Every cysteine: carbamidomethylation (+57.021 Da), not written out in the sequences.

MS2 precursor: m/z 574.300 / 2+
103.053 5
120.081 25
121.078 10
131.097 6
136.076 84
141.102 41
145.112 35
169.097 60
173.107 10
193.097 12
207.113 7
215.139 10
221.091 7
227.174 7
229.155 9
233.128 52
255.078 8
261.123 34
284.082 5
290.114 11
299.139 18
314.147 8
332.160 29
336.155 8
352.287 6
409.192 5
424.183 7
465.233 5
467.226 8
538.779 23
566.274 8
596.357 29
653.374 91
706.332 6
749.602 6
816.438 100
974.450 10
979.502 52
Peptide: APYYGPNRPL (near certain, 99%)
PTMs: none; Chemical formula: C54H78N14O14; Theoretical neutral mass: 1146.5822 Da; Cleavages seen: 6 of 9; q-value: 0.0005; Protein match: Chlorophyll a-b binding protein, chloroplastic (LOC112282490, A0A2K1KKR9); Organism: Physcomitrium patens; Observed mass: 1146.585 Da; Cleavage: one end was not made by the enzyme
Peak labels:
imm Y	136.08
a2	141.10
b2	169.10
int(YG-CO)	193.10
int(YG)	221.09
y2	229.16
int(PY-CO)	233.13
int(PY)	261.12
b3-H2O	314.15
b3	332.16
y9²⁺	538.78
y5	596.36
y6	653.37
y7	816.44
y8	979.50

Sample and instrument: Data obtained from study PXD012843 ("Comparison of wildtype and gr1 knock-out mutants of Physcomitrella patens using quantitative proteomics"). In terms of species, the sample is from Physcomitrium patens. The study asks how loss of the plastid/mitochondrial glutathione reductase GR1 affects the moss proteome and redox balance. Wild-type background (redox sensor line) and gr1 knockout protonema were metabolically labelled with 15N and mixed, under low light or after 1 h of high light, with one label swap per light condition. Sample conditions: material: protonema; treatment: low light; mixed genotypes: wild type background (plastid roGFP2 sensor line) and gr1 knockout. The sample was digested using trypsin. Note that the data were acquired on Q Exactive with HCD fragmentation.